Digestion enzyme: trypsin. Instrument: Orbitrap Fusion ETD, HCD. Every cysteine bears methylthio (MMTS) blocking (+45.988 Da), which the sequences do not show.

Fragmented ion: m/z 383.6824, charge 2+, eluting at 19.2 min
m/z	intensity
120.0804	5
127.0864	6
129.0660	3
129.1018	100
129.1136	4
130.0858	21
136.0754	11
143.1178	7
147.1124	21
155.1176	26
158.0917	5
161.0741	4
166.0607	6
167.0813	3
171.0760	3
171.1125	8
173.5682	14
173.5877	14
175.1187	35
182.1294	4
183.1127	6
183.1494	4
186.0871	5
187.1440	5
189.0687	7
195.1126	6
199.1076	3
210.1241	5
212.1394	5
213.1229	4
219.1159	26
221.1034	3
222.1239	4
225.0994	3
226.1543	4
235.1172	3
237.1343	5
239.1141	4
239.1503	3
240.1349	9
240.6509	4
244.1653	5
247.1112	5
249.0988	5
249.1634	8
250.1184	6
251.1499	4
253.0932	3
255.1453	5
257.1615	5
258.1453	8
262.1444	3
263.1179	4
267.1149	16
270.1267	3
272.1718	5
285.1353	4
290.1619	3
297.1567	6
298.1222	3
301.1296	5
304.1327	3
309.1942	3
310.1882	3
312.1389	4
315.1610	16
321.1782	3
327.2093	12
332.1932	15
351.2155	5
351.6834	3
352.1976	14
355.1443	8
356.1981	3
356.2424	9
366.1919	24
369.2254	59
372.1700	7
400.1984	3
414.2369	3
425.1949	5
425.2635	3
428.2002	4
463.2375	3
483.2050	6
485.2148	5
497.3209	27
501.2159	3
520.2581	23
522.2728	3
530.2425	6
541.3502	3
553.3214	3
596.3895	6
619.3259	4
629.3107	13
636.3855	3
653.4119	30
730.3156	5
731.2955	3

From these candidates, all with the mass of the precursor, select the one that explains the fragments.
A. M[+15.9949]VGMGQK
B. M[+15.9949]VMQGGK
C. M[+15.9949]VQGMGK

M[+15.9949]VGMGQK, choice A.

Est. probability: 99%
Assignments: {"147.1124": "y1", "332.1932": "y3", "463.2375": "y4", "520.2581": "y5", "619.3259": "y6", "247.1112": "b2", "304.1327": "b3", "129.1018": "y1-H2O", "130.0858": "y1-NH3", "257.1615": "y2-H2O", "258.1453": "y2-NH3", "315.1610": "y3-NH3", "183.1127": "b2-CH4SO", "240.1349": "b3-CH4SO", "428.2002": "b5-CH4SO", "219.1159": "a2", "351.6834": "p-CH4SO(2+)"}